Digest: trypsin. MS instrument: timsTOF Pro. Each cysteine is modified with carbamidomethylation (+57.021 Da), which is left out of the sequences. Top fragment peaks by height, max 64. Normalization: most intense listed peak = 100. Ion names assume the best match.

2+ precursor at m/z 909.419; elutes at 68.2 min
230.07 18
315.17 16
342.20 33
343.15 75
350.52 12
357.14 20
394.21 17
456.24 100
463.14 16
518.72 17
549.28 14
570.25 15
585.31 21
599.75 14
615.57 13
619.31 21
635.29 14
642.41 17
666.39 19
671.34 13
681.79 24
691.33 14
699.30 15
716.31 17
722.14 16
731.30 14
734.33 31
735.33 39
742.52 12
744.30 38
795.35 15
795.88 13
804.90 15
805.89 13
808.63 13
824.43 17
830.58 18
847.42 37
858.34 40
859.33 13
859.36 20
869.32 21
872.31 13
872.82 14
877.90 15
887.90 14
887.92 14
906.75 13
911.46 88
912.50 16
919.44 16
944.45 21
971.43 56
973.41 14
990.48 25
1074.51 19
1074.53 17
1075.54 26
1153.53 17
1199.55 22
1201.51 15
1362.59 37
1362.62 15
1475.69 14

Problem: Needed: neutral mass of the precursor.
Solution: The calculation (m/z − 1.00728) × 2 returns 1816.823 Da.

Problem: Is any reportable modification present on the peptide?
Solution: No, there is none to report.

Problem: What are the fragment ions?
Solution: y3 +HSN (357.14), y6 +CQV (744.30), y7 +N (858.34), y8 +L (971.43), y10 +DI (1199.55), y11 +Y (1362.59), y11^2 (681.79), y12 +L (1475.69), b2 +ND (230.07), b3 +L (343.15), b4 +L (456.24), b5 +Y (619.31), b6 +D (734.33), b7 +I (847.42), b9 +LN (1074.53), b11 +CQ (1362.62), b6-H2O (716.31), a3 (315.17), internal DLL (342.20)

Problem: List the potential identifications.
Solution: NDLLYDILNCQVHSN (near certain, 99%)

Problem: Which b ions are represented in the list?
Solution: b2, b3, b4, b5, b6, b7, b9 and b11.

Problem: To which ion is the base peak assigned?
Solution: m/z: 456.24 | Ion: b4 | Description: the first 4 residues (NDLL), charge 1+

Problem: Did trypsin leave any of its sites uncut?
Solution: Zero.